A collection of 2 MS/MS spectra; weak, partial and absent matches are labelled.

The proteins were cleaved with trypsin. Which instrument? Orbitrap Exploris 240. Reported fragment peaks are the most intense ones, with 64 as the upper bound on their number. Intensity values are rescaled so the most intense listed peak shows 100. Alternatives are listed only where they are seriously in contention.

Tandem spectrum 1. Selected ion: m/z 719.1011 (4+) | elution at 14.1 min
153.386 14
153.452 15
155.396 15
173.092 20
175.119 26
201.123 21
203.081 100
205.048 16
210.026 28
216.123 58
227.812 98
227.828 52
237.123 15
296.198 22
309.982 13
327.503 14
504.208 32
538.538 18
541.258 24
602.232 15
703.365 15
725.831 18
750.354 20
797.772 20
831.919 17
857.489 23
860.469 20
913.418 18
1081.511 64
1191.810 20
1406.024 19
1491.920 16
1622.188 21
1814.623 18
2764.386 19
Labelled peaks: 175.119 is y1 +R, 750.354 is y6, 913.418 is y7 +Y, 1081.511 is y9 +PA, 541.258 is y9^2+, 173.092 is b2 +TA
Putative IDs:
1) TAEDYLGETVTEAVITVPAYFNDAQR (low, 60%)

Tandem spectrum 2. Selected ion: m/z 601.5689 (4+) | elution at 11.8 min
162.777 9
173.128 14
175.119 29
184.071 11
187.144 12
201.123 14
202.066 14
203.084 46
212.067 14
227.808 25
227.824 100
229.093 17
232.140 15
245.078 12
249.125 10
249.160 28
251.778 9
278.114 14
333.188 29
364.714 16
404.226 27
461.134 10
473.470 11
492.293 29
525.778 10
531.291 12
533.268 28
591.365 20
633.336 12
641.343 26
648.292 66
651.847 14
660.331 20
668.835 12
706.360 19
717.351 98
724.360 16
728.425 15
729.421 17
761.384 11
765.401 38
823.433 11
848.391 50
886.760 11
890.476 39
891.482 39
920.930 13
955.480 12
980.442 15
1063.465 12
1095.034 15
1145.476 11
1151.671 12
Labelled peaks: 175.119 is y1 +R, 333.188 is y3 +AS, 404.226 is y4 +A, 533.268 is y5 +E, 648.292 is y6 +D, 761.384 is y7 +I, 890.476 is b7, 765.401 is b13^2+, 249.160 is a2, 891.482 is b7 13C
Putative IDs:
1) YITDRQLPDKAIDLIDEAASR (high, 90%)
Modified residues: none
Backbone bonds with an ion: 8 of 20